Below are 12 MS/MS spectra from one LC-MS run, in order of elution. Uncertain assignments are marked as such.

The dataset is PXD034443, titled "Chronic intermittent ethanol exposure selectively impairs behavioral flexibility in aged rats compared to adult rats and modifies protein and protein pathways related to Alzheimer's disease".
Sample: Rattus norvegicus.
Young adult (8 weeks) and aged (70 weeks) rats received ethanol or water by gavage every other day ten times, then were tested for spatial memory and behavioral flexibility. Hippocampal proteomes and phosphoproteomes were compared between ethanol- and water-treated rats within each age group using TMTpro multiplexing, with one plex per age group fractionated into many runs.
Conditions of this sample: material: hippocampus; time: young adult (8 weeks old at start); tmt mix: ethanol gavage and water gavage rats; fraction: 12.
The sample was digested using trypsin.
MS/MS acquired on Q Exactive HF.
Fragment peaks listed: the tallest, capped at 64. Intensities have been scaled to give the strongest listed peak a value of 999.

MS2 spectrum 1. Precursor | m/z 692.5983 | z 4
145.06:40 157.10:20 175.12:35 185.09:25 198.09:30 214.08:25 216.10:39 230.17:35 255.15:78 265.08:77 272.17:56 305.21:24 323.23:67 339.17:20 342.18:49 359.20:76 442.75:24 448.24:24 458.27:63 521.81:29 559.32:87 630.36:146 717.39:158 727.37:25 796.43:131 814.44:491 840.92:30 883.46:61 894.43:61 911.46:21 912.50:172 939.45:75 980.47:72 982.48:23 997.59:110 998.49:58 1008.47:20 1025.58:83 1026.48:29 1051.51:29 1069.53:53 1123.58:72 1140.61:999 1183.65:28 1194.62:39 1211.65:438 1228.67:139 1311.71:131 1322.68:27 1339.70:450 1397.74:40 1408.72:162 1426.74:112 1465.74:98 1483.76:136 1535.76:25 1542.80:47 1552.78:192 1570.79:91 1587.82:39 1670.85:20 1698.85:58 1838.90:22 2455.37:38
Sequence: [TMTpro]-REHANIDAQSGSQASN[Ammonia-loss]PSATVSPR, probability 75%
Labelled peaks: 175.12 y1; 272.17 y2; 359.20 y3; 458.27 y4; 559.32 y5; 630.36 y6; 717.39 y7; 814.44 y8; 911.46 y9; 998.49 y10; 1069.53 y11; 912.50 b5; 1025.58 b6; 1140.61 b7; 1211.65 b8; 1339.70 b9; 1426.74 b10; 1483.76 b11; 1570.79 b12; 1698.85 b13; 255.15 y2-NH3; 342.18 y3-NH3; 796.43 y8-H2O; 894.43 y9-NH3; 980.47 y10-H2O; 1051.51 y11-H2O; 448.24 b5-NH3++; 1123.58 b7-NH3; 1194.62 b8-NH3; 1322.68 b9-NH3; 1408.72 b10-H2O; 1465.74 b11-H2O; 1552.78 b12-H2O; 840.92 b13-H2O++; 1838.90 b15-H2O; 997.59 a6; 1183.65 a8; 1311.71 a9; 1542.80 a12; 1670.85 a13; 145.06 internal SG; 157.10 internal PS-CO; 185.09 internal PS; 198.09 internal QS-H2O; 216.10 internal QS; 305.21 intact tag

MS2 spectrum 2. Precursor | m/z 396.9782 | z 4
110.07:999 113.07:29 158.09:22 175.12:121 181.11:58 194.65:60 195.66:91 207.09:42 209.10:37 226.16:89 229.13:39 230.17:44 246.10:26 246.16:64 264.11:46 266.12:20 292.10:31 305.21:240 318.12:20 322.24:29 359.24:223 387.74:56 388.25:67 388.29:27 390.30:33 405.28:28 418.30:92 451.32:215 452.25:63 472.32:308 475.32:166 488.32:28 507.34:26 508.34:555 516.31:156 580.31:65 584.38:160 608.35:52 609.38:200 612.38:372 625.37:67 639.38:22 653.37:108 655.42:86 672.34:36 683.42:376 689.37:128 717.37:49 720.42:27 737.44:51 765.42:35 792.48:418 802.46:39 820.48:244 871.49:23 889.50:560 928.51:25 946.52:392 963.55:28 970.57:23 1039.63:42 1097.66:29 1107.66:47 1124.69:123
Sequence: [TMTpro]-IGHAHS[Dehydrated]GMGK[TMTpro], probability 90%
Theoretical neutral mass: 1583.8852 Da
Precursor error: -0.9 ppm
Bonds covered: 9 of 9
Protein's organism: Rattus norvegicus
Residues the ladder does not order: none
Labelled peaks: 451.32 y1; 226.16 y1++; 508.34 y2; 639.38 y3; 765.42 y5; 418.30 b1; 475.32 b2; 612.38 b3; 683.42 b4; 820.48 b5; 889.50 b6; 946.52 b7; 802.46 b5-H2O; 871.49 b6-H2O; 928.51 b7-H2O; 390.30 a1; 584.38 a3; 655.42 a4; 792.48 a5; 181.11 internal HA-CO; 207.09 internal HS[Dehydrated]; 209.10 internal HA; 246.10 internal HS[Dehydrated]G-H2O; 264.11 internal HS[Dehydrated]G; 266.12 internal GHA; 110.07 immonium H; 305.21 intact tag

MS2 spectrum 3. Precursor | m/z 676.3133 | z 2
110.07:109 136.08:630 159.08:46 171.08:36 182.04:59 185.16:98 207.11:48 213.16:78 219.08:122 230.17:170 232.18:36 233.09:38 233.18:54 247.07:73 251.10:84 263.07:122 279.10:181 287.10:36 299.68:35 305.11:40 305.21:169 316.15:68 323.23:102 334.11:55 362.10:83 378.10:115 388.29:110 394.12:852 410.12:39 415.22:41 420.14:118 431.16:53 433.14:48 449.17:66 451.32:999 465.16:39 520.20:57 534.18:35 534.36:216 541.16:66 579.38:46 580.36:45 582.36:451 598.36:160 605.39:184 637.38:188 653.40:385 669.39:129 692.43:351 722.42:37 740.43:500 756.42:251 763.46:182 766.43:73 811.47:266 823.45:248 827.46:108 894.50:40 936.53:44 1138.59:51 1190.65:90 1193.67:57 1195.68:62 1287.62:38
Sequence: YDDM[Oxidation]ASAMK[TMTpro], probability 95%
Theoretical neutral mass: 1350.6120 Da
Precursor error: +0.0 ppm
Bonds covered: 7 of 8
Protein's organism: Rattus norvegicus
Residues the ladder does not order: Y1-D2
Labelled peaks: 451.32 y1; 582.36 y2; 653.40 y3; 740.43 y4; 811.47 y5; 279.10 b2; 394.12 b3; 541.16 b4; 722.42 y4-H2O; 894.50 y6-CH4SO; 251.10 a2; 159.08 internal AS; 219.08 internal M[Oxidation]A; 263.07 internal DM[Oxidation]; 334.11 internal DM[Oxidation]A; 378.10 internal DDM[Oxidation]; 136.08 immonium Y; 305.21 intact tag

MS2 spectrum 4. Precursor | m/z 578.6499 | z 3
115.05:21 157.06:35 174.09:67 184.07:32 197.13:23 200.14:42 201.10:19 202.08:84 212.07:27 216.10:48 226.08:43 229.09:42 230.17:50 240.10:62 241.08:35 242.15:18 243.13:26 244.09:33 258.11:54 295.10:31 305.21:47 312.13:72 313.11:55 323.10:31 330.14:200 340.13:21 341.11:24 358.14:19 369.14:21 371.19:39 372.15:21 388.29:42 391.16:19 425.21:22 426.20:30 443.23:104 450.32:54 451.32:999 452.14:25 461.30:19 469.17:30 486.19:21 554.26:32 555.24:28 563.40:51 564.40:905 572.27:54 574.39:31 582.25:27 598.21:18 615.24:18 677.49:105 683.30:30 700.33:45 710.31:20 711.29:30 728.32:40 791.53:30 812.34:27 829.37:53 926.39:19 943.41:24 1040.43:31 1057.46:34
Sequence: NSQLEQENNLLK[TMTpro], probability 99%
Theoretical neutral mass: 1732.9280 Da
Precursor error: -0.1 ppm
Bonds covered: 10 of 11
Residues the ladder does not order: N1-S2
Labelled peaks: 451.32 y1; 564.40 y2; 677.49 y3; 791.53 y4; 202.08 b2; 330.14 b3; 443.23 b4; 572.27 b5; 700.33 b6; 829.37 b7; 943.41 b8; 1057.46 b9; 184.07 b2-H2O; 312.13 b3-H2O; 313.11 b3-NH3; 425.21 b4-H2O; 426.20 b4-NH3; 554.26 b5-H2O; 555.24 b5-NH3; 683.30 b6-NH3; 812.34 b7-NH3; 926.39 b8-NH3; 1040.43 b9-NH3; 174.09 a2; 201.10 internal NN-CO; 216.10 internal SQ; 226.08 internal EN-H2O; 229.09 internal NN; 240.10 internal EQ-H2O; 242.15 internal QL; 243.13 internal LE; 244.09 internal EN; 258.11 internal EQ; 340.13 internal ENN-H2O; 358.14 internal ENN; 371.19 internal QLE; 372.15 internal QEN; 486.19 internal QENN; 305.21 intact tag

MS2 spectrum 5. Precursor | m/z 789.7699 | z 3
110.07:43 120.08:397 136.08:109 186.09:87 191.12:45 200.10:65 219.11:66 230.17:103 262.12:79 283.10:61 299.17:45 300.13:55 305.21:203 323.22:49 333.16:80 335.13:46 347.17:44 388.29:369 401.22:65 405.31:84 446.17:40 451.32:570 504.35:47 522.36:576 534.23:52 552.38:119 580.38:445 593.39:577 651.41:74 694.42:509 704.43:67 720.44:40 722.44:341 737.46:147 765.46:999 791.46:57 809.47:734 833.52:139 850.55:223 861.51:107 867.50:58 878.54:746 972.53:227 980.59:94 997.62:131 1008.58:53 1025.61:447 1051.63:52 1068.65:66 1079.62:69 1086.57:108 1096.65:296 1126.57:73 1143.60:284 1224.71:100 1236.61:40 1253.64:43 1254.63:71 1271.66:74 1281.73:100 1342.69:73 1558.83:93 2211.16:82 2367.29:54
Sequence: K[TMTpro]FNALFAQGNYSEAAK[TMTpro], probability 85% or [TMTpro]-KFNALFAQGNYSEAAK[TMTpro], probability 10%
The doubt is over which residue is modified.
Theoretical neutral mass: 2366.2880 Da
Precursor error: -0.0 ppm
Bonds covered: 14 of 15
Protein's organism: Rattus norvegicus
Residues the ladder does not order: K1-F2
Labelled peaks for the first candidate: 451.32 y1; 522.36 y2; 593.39 y3; 722.44 y4; 809.47 y5; 972.53 y6; 1086.57 y7; 1143.60 y8; 1271.66 y9; 1342.69 y10; 580.38 b2; 694.42 b3; 765.46 b4; 878.54 b5; 1025.61 b6; 1096.65 b7; 1224.71 b8; 1281.73 b9; 1558.83 b11; 504.35 y2-H2O; 704.43 y4-H2O; 791.46 y5-H2O; 1126.57 y8-NH3; 1253.64 y9-H2O; 1254.63 y9-NH3; 861.51 b5-NH3; 1008.58 b6-NH3; 1079.62 b7-NH3; 405.31 a1; 552.38 a2; 737.46 a4; 850.55 a5; 997.62 a6; 1068.65 a7; 2367.29 prec; 186.09 internal NA; 191.12 internal FA-CO; 200.10 internal AQ; 219.11 internal FA; 262.12 internal FN; 299.17 internal NAL; 300.13 internal QGN; 333.16 internal FNA; 335.13 internal GNY; 347.17 internal FAQ; 120.08 immonium F; 136.08 immonium Y; 305.21 intact tag

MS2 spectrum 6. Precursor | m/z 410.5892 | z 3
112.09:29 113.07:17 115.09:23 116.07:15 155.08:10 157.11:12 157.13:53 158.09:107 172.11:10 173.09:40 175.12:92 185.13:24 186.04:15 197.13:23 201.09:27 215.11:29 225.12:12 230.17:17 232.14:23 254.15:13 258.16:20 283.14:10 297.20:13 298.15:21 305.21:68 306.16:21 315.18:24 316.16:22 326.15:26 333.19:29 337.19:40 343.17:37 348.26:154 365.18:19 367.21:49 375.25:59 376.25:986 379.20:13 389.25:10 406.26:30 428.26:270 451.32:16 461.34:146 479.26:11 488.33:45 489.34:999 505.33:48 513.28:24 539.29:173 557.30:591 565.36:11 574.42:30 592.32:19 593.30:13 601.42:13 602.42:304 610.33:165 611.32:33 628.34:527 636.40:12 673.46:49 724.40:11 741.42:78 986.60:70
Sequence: [TMTpro]-AILAE[Dehydrated]LTGR, probability 35% or [TMTpro]-AILAELT[Dehydrated]GR, probability 25%
The doubt is over which residue is modified.
Labelled peaks for the first candidate: 175.12 y1; 232.14 y2; 333.19 y3; 557.30 y5; 628.34 y6; 741.42 y7; 376.25 b1; 489.34 b2; 602.42 b3; 673.46 b4; 157.11 y1-H2O; 158.09 y1-NH3; 215.11 y2-NH3; 315.18 y3-H2O; 316.16 y3-NH3; 428.26 y4-H2O; 539.29 y5-H2O; 610.33 y6-H2O; 611.32 y6-NH3; 306.16 y6-NH3++; 724.40 y7-NH3; 348.26 a1; 461.34 a2; 574.42 a3; 157.13 internal LA-CO; 185.13 internal LA; 197.13 internal E[Dehydrated]L-CO; 225.12 internal E[Dehydrated]L; 112.09 immonium R-NH3; 305.21 intact tag

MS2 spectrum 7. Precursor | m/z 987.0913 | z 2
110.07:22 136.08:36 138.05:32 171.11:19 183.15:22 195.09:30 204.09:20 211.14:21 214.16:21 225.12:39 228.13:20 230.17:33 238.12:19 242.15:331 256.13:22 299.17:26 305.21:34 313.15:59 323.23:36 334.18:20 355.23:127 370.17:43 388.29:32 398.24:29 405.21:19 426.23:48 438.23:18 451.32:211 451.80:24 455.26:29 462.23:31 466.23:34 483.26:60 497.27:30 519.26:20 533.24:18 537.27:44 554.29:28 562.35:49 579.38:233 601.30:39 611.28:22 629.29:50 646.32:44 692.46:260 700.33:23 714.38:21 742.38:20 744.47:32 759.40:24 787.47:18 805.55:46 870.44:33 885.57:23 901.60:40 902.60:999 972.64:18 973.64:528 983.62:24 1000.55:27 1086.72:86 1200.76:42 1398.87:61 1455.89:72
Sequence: LQLYGPTNIAPIIQK[TMTpro], probability 99%
Theoretical neutral mass: 1972.1682 Da
Precursor error: -0.1 ppm
Bonds covered: 12 of 14
Protein's organism: Rattus norvegicus
Residues the ladder does not order: L1-Q2, P6-T7
Labelled peaks: 451.32 y1; 579.38 y2; 692.46 y3; 805.55 y4; 902.60 y5; 973.64 y6; 1086.72 y7; 1200.76 y8; 1398.87 y10; 1455.89 y11; 242.15 b2; 355.23 b3; 1000.55 b9; 562.35 y2-NH3; 885.57 y5-NH3; 225.12 b2-NH3; 870.44 b8-NH3; 214.16 a2; 183.15 internal PI-CO; 211.14 internal PI; 228.13 internal NI; 238.12 internal GPT-H2O; 256.13 internal GPT; 299.17 internal NIA; 313.15 internal PTN; 334.18 internal LYG; 370.17 internal GPTN; 405.21 internal QLY; 426.23 internal PTNI; 462.23 internal QLYG; 497.27 internal PTNIA; 136.08 immonium Y; 305.21 intact tag

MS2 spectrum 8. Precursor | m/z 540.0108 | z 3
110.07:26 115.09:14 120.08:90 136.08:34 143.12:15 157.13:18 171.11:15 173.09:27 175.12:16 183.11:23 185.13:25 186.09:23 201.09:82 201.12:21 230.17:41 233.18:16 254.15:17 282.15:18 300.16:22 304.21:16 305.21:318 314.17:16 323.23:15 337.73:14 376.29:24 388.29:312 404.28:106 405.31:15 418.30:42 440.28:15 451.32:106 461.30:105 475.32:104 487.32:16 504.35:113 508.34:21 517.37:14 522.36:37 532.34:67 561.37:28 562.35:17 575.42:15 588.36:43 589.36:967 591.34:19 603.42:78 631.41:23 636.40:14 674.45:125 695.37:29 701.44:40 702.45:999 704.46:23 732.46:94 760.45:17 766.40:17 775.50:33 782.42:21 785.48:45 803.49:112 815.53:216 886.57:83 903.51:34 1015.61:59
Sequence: no reliable match

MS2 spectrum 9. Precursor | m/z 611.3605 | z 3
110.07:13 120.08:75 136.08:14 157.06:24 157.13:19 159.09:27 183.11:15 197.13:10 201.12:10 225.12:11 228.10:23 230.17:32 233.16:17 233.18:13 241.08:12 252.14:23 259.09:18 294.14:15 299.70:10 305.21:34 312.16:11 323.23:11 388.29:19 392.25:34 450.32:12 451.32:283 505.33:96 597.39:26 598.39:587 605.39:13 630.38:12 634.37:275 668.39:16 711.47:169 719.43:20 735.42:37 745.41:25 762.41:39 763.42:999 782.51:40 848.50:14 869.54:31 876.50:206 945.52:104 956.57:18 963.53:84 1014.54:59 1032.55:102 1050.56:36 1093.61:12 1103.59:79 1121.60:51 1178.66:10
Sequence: [TMTpro]-SLEELSSAIFK[TMTpro], probability 99%
Theoretical neutral mass: 1831.0588 Da
Precursor error: +0.5 ppm
Bonds covered: 10 of 10
Protein's organism: Rattus norvegicus
Specificity: one end was not made by the enzyme
Residues the ladder does not order: none
Labelled peaks: 451.32 y1; 598.39 y2; 299.70 y2++; 711.47 y3; 782.51 y4; 869.54 y5; 956.57 y6; 392.25 b1; 505.33 b2; 634.37 b3; 763.42 b4; 876.50 b5; 963.53 b6; 1050.56 b7; 1121.60 b8; 745.41 b4-H2O; 945.52 b6-H2O; 1032.55 b7-H2O; 1103.59 b8-H2O; 735.42 a4; 848.50 a5; 1093.61 a8; 183.11 internal LS-H2O; 201.12 internal LS; 241.08 internal EE-H2O; 259.09 internal EE; 120.08 immonium F; 305.21 intact tag

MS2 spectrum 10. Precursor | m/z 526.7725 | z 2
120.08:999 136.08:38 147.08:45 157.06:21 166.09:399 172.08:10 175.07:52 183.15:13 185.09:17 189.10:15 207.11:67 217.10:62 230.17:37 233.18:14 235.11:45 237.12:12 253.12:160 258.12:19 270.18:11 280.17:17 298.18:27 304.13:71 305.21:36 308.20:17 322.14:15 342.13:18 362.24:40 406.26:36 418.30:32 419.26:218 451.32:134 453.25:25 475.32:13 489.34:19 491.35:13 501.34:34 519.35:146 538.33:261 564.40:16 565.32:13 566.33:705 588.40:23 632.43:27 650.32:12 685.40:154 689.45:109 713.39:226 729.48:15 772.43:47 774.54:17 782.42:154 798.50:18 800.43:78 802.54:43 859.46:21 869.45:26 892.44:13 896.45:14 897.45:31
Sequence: [TMTpro]-GGFFSSF, probability 99%
Theoretical neutral mass: 1051.5299 Da
Precursor error: +0.5 ppm
Bonds covered: 6 of 6
Protein's organism: Rattus norvegicus
Specificity: one end was not made by the enzyme
Residues the ladder does not order: none
Labelled peaks: 166.09 y1; 253.12 y2; 362.24 b1; 419.26 b2; 566.33 b3; 713.39 b4; 800.43 b5; 235.11 y2-H2O; 322.14 y3-H2O; 782.42 b5-H2O; 869.45 b6-H2O; 538.33 a3; 685.40 a4; 772.43 a5; 147.08 internal SS-CO; 157.06 internal SS-H2O; 175.07 internal SS; 120.08 immonium F; 305.21 intact tag

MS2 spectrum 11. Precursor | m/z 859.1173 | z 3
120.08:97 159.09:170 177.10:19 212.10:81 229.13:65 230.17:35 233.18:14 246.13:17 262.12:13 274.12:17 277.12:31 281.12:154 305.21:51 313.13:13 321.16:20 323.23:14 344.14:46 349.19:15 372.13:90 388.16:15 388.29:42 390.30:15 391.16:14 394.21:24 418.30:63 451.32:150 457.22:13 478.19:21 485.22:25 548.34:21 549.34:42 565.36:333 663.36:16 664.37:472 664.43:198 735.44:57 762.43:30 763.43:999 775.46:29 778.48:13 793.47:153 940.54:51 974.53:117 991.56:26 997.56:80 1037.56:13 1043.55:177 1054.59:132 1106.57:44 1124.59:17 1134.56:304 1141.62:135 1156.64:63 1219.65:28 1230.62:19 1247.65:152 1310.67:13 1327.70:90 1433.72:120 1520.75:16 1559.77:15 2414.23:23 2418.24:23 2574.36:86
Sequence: [TMTpro]-LMDVPNC[Carbamidomethyl]IWSGGFEVNK[TMTpro] with an M+1 precursor, probability 99%
Theoretical neutral mass: 2573.3267 Da
Bonds covered: 15 of 16
Residues the ladder does not order: P5-N6
Labelled peaks: 451.32 y1; 565.36 y2; 664.43 y3; 793.47 y4; 940.54 y5; 997.56 y6; 1054.59 y7; 1141.62 y8; 1327.70 y9; 418.30 b1; 549.34 b2; 664.37 b3; 763.43 b4; 974.53 b6; 1134.56 b7; 1247.65 b8; 1433.72 b9; 1520.75 b10; 548.34 y2-NH3; 775.46 y4-H2O; 1037.56 y7-NH3; 1124.59 y8-NH3; 1310.67 y9-NH3; 1230.62 b8-NH3; 1559.77 b11-H2O; 390.30 a1; 735.44 a4; 1106.57 a7; 1219.65 a8; 212.10 internal PN; 246.13 internal C[Carbamidomethyl]I-CO; 262.12 internal GGF; 274.12 internal C[Carbamidomethyl]I; 277.12 internal FE; 372.13 internal PNC[Carbamidomethyl]; 388.16 internal NC[Carbamidomethyl]I; 391.16 internal GGFE; 485.22 internal PNC[Carbamidomethyl]I; 120.08 immonium F; 159.09 immonium W; 305.21 intact tag

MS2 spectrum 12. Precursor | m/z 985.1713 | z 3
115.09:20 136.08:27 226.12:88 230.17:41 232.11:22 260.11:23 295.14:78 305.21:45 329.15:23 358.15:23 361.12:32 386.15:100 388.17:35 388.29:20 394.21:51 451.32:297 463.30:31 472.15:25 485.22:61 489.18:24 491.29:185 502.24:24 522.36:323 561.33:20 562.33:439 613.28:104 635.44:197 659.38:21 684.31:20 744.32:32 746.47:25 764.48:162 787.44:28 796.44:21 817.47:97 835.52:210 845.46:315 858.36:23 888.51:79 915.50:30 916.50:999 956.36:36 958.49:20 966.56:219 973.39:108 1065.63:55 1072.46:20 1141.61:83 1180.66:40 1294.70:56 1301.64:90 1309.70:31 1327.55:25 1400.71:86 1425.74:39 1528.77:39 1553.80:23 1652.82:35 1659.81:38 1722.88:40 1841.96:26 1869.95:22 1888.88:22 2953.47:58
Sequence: [TMTpro]-WAPWAPQC[Carbamidomethyl]VQMNDVMAELAK[TMTpro], probability 99%
Theoretical neutral mass: 2952.4946 Da
Precursor error: -0.8 ppm
Bonds covered: 18 of 19
Protein's organism: Rattus norvegicus
Specificity: one end was not made by the enzyme
Residues the ladder does not order: P6-Q7
Labelled peaks: 451.32 y1; 522.36 y2; 635.44 y3; 764.48 y4; 835.52 y5; 966.56 y6; 1065.63 y7; 1180.66 y8; 1294.70 y9; 1425.74 y10; 1553.80 y11; 491.29 b1; 562.33 b2; 659.38 b3; 845.46 b4; 916.50 b5; 1141.61 b7; 1301.64 b8; 1400.71 b9; 1528.77 b10; 1659.81 b11; 1888.88 b13; 746.47 y4-H2O; 463.30 a1; 817.47 a4; 888.51 a5; 226.12 internal PQ; 232.11 internal C[Carbamidomethyl]V-CO; 260.11 internal C[Carbamidomethyl]V; 329.15 internal NDV; 361.12 internal MND; 386.15 internal PQC[Carbamidomethyl]; 388.17 internal QC[Carbamidomethyl]V; 485.22 internal PQC[Carbamidomethyl]V; 489.18 internal QMND; 613.28 internal PQC[Carbamidomethyl]VQ; 744.32 internal PQC[Carbamidomethyl]VQM; 305.21 intact tag